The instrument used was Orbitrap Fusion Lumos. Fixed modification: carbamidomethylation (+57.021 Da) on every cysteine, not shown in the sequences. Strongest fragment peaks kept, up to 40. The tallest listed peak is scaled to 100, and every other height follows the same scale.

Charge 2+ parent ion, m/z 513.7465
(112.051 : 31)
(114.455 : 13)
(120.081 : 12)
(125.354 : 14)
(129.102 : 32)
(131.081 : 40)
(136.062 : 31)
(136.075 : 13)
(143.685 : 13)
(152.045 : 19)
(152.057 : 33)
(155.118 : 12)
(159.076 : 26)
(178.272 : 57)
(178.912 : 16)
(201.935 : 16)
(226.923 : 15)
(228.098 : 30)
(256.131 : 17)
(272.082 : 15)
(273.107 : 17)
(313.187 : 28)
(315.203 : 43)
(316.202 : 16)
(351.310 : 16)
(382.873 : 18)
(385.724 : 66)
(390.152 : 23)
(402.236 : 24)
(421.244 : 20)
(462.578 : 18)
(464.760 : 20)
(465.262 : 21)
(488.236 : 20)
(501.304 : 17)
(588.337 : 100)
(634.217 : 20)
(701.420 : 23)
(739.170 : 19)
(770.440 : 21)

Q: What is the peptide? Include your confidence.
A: SAS[+79.9663]ISVSPAK, 98%

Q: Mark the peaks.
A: [(315.203, "y3"), (402.236, "y4"), (501.304, "y5"), (588.337, "y6"), (701.420, "y7"), (159.076, "b2"), (129.102, "y1-H2O"), (770.440, "y8-H3PO4"), (385.724, "y8-H3PO4²⁺"), (421.244, "y9-H3PO4²⁺"), (228.098, "b3-H3PO4"), (131.081, "a2"), (464.760, "precursor-H3PO4²⁺"), (256.131, "internal SPA"), (316.202, "y3 13C"), (465.262, "precursor-H3PO4²⁺ 13C")]

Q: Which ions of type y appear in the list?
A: y3, y4, y5, y6 and y7.

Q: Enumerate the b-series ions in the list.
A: b2.

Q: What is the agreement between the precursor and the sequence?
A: The theoretical m/z is 513.7470, which gives an error of -1.0 ppm.

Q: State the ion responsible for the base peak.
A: Identity of m/z 588.337: y6 - the last 6 residues (SVSPAK), charge 1+.